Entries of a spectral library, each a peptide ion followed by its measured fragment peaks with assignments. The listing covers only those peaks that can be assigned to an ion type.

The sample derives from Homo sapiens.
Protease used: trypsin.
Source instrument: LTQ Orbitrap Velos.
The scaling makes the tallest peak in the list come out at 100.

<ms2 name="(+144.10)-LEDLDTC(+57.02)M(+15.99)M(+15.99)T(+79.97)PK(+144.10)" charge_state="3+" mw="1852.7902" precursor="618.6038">
<productMz>133.043 145.109 194.637 230.199 236.156 244.075 258.193 262.086 291.215 295.078 308.074 309.674 370.257 383.192 387.235 388.268 400.180 432.178 463.207 471.305 484.251 502.264 551.271 587.352 615.347 712.361 716.319 730.375 765.376 813.411 831.423 991.451</productMz>
<ab>18 13 6 3 5 2 7 3 25 5 3 10 3 3 6 100 2 3 4 35 2 62 2 4 33 2 3 61 3 14 10 2</ab>
<assignment>"imm C(cam)" "whole tag" "y2 2+" "a1" "y3-H3PO4 2+" "int(TC(+57.02)-H2O)" "b1" "int(TC(+57.02))" "y1" "int(M(+15.99)M(+15.99))" "int(C(+57.02)M(+15.99))" "y4-H3PO4 2+" "y2-H2O" "y5-H3PO4 2+" "b2" "y2" "y5-CH4SO 2+" "y5 2+" "y6-H3PO4 2+" "y3-H3PO4" "b3-H2O" "b3" "y3-H2O" "a4" "b4" "b5-H2O" "y4" "b5" "y5-H3PO4" "b6-H2O" "b6" "b7"</assignment>
</ms2>
Estimated probability: 0.99

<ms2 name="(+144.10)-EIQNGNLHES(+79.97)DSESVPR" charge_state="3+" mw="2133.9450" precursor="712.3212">
<productMz>110.071 145.108 175.119 246.157 251.151 255.145 267.109 272.172 274.153 371.240 387.237 458.273 515.295 517.262 525.777 562.752 587.313 590.292 601.345 611.741 624.809 629.339 674.345 679.664 682.319 686.356 704.823 706.318 706.650 782.394 783.377 789.373 800.404 858.395 885.496 913.486 987.438 1124.496</productMz>
<ab>100 29 22 22 6 32 16 56 45 8 29 34 33 6 23 36 10 12 12 19 10 17 64 71 13 23 6 7 11 6 10 23 78 45 8 44 35 12</ab>
<assignment>"imm H" "whole tag" "y1" "a1" "int(LH)" "y2-NH3" "int(HE)" "y2" "b1" "y3" "b2" "y4" "b3" "b8-NH3 2+" "b8 2+" "y10-H3PO4 2+" "y5" "b9 2+" "a4" "y10 2+" "b10-H3PO4 2+" "b4" "y6" "parent-H3PO4 3+" "b11-H3PO4 2+" "b5" "y13-H3PO4 2+" "parent-H2O 3+" "parent-NH3 3+" "b6-H2O" "b6-NH3" "y7" "b6" "y8-H3PO4" "a7" "b7" "y9-H3PO4" "y10-H3PO4"</assignment>
</ms2>
Estimated probability: 0.99

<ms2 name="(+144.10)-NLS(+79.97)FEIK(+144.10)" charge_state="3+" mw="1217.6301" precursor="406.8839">
<productMz>102.055 120.081 145.109 202.653 231.158 259.153 274.189 291.215 344.242 372.236 404.299 441.258 515.331 533.342 588.327 717.370</productMz>
<ab>13 7 7 4 2 23 1 100 4 16 67 20 35 7 27 19</ab>
<assignment>"imm E" "imm F" "whole tag" "y2 2+" "a1" "b1" "y1-NH3" "y1" "a2" "b2" "y2" "b3-H3PO4" "y3-H2O" "y3" "b4-H3PO4" "b5-H3PO4"</assignment>
</ms2>
Estimated probability: 0.99

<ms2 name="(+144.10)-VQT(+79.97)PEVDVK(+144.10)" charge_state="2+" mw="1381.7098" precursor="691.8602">
<productMz>145.108 199.108 209.092 216.183 227.103 244.178 291.215 372.238 390.284 441.198 455.274 505.311 604.378 681.369 715.405 733.424 830.474 913.518</productMz>
<ab>81 4 4 22 14 33 80 9 100 15 75 21 12 3 3 5 19 3</ab>
<assignment>"whole tag" "int(PE-CO)" "int(PE-H2O)" "a1" "int(PE)" "b1" "y1" "b2" "y2" "int(PEVD)" "b3-H3PO4" "y3" "y4" "b5-H3PO4" "y5-H2O" "y5" "y6" "y7-H3PO4"</assignment>
</ms2>
Estimated probability: 0.99

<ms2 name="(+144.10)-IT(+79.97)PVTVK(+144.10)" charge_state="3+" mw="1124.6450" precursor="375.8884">
<productMz>145.108 173.128 195.645 201.123 230.197 258.193 274.187 291.214 298.175 341.229 343.231 438.282 439.206 473.318 491.329 536.258 537.350 572.386 607.332 635.326 718.362</productMz>
<ab>10 25 2 5 4 5 2 100 2 53 2 16 10 4 57 1 7 2 8 5 4</ab>
<assignment>"whole tag" "int(VT-CO)" "y2 2+" "int(VT)" "a1" "b1" "y1-NH3" "y1" "int(PVT)" "b2-H3PO4" "parent-H3PO4 3+" "b3-H3PO4" "b2" "y3-H2O" "y3" "b3" "b4-H3PO4" "y4-H2O" "a4" "b4" "b5-H2O"</assignment>
</ms2>
Estimated probability: 0.99

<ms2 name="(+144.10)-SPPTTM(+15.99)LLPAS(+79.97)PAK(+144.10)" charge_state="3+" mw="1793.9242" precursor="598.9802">
<productMz>141.102 145.108 169.097 230.156 232.141 264.667 291.215 296.162 300.185 336.096 348.712 362.252 397.700 459.305 509.282 528.328 544.244 610.332 628.344 657.328 696.416 711.380 757.367 775.378 794.393 809.503 824.464 860.467 888.462</productMz>
<ab>9 9 11 13 4 29 71 4 8 18 11 14 40 80 4 94 13 55 16 14 100 8 14 65 12 3 7 6 23</ab>
<assignment>"int(PA-CO)" "whole tag" "int(PA)" "y3 2+" "b1" "y4-H3PO4 2+" "y1" "int(PPT)" "y5-H3PO4 2+" "int(PAS(+79.97))" "y6-H3PO4 2+" "y2" "y6 2+" "y3" "b4-H2O" "y4-H3PO4" "int(PPTTM(+15.99))" "b5-H2O" "b5" "int(PPTTM(+15.99)L)" "y6-H3PO4" "b6-CH4SO" "b6-H2O" "b6" "y6" "y7-H3PO4" "b7-CH4SO" "a7" "b7"</assignment>
</ms2>
Estimated probability: 0.99